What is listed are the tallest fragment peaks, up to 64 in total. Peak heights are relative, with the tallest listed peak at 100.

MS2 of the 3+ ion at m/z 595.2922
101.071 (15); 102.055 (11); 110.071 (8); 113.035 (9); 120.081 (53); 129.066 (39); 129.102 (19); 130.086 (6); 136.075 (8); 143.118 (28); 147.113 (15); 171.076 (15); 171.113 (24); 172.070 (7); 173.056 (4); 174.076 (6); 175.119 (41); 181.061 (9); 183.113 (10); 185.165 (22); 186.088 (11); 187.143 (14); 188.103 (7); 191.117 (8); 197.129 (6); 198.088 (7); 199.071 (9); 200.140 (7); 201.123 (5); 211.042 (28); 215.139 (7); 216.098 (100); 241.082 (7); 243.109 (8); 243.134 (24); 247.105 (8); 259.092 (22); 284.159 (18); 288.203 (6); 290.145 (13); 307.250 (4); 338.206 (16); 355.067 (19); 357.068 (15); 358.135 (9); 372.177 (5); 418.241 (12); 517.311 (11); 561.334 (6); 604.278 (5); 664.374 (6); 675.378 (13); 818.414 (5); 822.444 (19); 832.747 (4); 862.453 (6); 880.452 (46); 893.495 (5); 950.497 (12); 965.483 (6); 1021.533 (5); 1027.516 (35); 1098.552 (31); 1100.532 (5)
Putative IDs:
1. TNIDGGQAFSEFVKDR (confidence 99%)
Elemental formula: C77H118N22O27
Calculated mass: 1782.8537 Da
Error: +0.6 ppm
Matched intensity: 44%
Backbone bonds with an ion: 9 of 15
Observed mass: 1782.855 Da
Stretches of unproven order: T1-N2, I3-Q7, S10-E11
Fragment ions: 175.119 y1; 290.145 y2; 418.241 y3; 517.311 y4; 664.374 y5; 880.452 y7; 1027.516 y8; 1098.552 y9; 216.098 b2; 862.453 y7-H2O; 198.088 b2-H2O; 199.071 b2-NH3; 188.103 a2; 243.109 int GGQ; 358.135 int DGGQ; 101.071 imm Q; 102.055 imm E; 120.081 imm F

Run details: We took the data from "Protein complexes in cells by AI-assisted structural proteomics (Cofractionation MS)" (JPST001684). The sample originates from Bacillus subtilis subsp. subtilis str. 168. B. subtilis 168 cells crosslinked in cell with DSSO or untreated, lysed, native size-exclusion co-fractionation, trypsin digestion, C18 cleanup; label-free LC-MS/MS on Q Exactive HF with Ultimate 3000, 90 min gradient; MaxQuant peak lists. Conditions of this sample: strain: 168. The peptides result from digestion with trypsin.